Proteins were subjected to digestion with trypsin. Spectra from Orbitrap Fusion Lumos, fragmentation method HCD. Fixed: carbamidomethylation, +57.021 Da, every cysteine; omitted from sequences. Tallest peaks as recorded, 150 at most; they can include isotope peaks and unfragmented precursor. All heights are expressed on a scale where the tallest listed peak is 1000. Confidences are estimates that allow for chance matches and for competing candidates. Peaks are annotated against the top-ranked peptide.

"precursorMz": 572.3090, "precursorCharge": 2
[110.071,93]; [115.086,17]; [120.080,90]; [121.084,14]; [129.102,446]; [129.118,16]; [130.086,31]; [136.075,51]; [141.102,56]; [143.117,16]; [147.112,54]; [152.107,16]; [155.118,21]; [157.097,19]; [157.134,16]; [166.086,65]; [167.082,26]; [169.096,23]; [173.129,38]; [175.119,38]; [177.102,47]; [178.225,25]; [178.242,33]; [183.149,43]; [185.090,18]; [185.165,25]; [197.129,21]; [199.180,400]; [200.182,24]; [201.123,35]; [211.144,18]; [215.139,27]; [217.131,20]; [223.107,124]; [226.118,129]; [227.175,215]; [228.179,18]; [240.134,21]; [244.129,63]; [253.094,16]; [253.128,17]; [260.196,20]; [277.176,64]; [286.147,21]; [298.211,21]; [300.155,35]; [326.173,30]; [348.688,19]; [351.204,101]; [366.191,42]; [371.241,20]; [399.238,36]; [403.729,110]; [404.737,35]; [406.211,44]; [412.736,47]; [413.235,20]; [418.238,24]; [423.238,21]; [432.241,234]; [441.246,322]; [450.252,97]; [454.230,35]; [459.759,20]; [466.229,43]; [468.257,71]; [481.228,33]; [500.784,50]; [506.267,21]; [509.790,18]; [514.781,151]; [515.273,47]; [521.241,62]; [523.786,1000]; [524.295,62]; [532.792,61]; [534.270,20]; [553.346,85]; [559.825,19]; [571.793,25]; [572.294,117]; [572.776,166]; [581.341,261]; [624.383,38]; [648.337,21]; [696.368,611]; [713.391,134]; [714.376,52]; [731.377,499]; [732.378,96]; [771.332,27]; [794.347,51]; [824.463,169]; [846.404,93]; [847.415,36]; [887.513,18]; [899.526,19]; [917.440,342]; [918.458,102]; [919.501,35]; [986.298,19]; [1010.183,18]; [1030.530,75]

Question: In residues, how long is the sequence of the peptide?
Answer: 10 residues in total.

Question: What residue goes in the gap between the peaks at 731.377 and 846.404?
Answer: The distance between the peaks is 115.027, which fits the residue mass of aspartate (D), 115.027.

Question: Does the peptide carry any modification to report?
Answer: No, there is none to report.

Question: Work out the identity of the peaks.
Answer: 129.102 [y1-H2O], 130.086 [y1-NH3], 147.112 [y1], 199.180 [a2], 200.182 [a2 13C], 227.175 [b2], 228.179 [b2 13C], 298.211 [b3], 300.155 [internal LAD], 326.173 [internal DPL], 366.191 [y6++], 406.211 [y3], 454.230 [internal PLDQ], 521.241 [y4], 731.377 [y6], 732.378 [y6 13C], 846.404 [y7], 917.440 [y8], 1030.530 [y9]

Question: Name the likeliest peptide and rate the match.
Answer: ILADPLDQMK, probability 99%

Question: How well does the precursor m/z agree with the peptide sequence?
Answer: The calculated m/z equals 572.3075; accordingly, the error equals +2.5 ppm.

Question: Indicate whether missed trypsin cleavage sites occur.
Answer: Zero missed sites.

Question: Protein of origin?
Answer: Reticulon-1 (Rtn1, Q8K0T0), residues 181 to 190.

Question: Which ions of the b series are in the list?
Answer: b2 and b3.